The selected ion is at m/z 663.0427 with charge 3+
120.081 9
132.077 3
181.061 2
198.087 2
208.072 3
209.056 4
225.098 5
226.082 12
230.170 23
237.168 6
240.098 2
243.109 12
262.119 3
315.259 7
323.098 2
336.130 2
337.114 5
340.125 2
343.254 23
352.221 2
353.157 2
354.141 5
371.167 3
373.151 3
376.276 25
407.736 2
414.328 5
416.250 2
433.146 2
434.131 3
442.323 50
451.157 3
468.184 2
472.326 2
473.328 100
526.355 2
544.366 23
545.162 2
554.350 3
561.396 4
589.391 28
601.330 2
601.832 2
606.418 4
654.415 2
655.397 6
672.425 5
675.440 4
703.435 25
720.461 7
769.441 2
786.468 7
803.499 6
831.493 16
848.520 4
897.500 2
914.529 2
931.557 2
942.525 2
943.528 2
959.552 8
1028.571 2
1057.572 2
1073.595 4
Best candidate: [TMT6plex]-LVFNQQNQNQAPK[TMT6plex]
Reliability: 0.99
Modifications: a TMT 6/10/11-plex tag on the N-terminus and a TMT 6/10/11-plex tag on K13
Formula: C82[13C]8H145N23[15N]2O25
Calculated mass: 1986.1053 Da
Precursor error: +0.5 ppm
Share of listed intensity explained: 82%
Bond coverage: 12 of 12
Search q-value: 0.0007
Assignments: 120.081 imm. F; 230.170 tag ion; 237.168 y2(2+); 243.109 int NQ; 262.119 int FN; 315.259 a1; 343.254 b1; 371.167 int NQQ; 376.276 y1; 414.328 a2; 442.323 b2; 473.328 y2; 526.355 y3-H2O; 544.366 y3; 561.396 a3; 589.391 b3; 654.415 y4-H2O; 655.397 y4-NH3; 672.425 y4; 675.440 a4; 703.435 b4; 769.441 y5-NH3; 786.468 y5; 803.499 a5; 831.493 b5; 897.500 y6-NH3; 914.529 y6; 931.557 a6; 942.525 b6-NH3; 943.528 b6-NH3 13C; 959.552 b6; 1028.571 y7; 1073.595 b7

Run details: Material from Drosophila melanogaster was analysed. Conditions of this sample: run type: fraction series; strain: w1118; material: thorax (skeletal muscle), male; mixed conditions: age 1 week and 8 weeks; fraction: 7. enzyme=trypsin. For these measurements the instrument was Orbitrap Fusion and fragmentation was done by HCD.